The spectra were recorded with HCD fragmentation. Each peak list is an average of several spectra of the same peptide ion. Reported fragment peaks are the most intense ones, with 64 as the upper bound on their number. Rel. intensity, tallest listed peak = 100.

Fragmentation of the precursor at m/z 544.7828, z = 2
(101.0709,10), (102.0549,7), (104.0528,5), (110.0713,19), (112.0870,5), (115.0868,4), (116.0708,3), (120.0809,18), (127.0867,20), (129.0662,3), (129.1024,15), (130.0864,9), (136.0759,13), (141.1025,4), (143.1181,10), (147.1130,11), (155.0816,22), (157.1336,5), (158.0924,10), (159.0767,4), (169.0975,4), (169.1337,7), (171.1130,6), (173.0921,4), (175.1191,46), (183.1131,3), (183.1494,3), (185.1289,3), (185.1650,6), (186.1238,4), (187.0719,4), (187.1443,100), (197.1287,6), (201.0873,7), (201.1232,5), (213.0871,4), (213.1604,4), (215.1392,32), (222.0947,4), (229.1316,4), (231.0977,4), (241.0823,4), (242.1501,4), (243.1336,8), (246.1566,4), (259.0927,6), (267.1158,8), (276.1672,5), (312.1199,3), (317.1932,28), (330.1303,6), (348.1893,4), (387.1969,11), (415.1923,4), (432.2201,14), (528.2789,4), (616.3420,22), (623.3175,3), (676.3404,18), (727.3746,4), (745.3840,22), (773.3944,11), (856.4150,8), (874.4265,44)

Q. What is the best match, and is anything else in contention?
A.
  TLEEAIDAAR | near certain, 99%

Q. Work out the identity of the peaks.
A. 102.0549 = imm. E | 112.0870 = imm. R-NH3 | 157.1336 = internal-AI-CO | 158.0924 = y1-NH3 | 159.0767 = internal-DA-CO | 173.0921 = internal-EA-CO | 175.1191 = y1 | 185.1289 = internal-AI | 187.0719 = internal-DA | 187.1443 = a2 | 197.1287 = b2-H2O | 201.0873 = internal-EA | 215.1392 = b2 | 229.1316 = y2-NH3 | 231.0977 = internal-EE-CO | 241.0823 = internal-EE-H2O | 243.1336 = internal-LE | 246.1566 = y2 | 259.0927 = internal-EE | 312.1199 = internal-EEA-H2O | 317.1932 = y3 | 330.1303 = internal-EEA | 415.1923 = y4-NH3 | 432.2201 = y4 | 528.2789 = y5-NH3 | 616.3420 = y6 | 727.3746 = y7-H2O | 745.3840 = y7 | 856.4150 = y8-H2O | 874.4265 = y8

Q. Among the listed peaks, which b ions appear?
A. b2.

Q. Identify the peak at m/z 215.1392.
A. The ion at m/z 215.1392 is b2, corresponding to the first 2 residues (TL), charge 1+.

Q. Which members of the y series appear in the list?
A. y1, y2, y3, y4, y6, y7 and y8.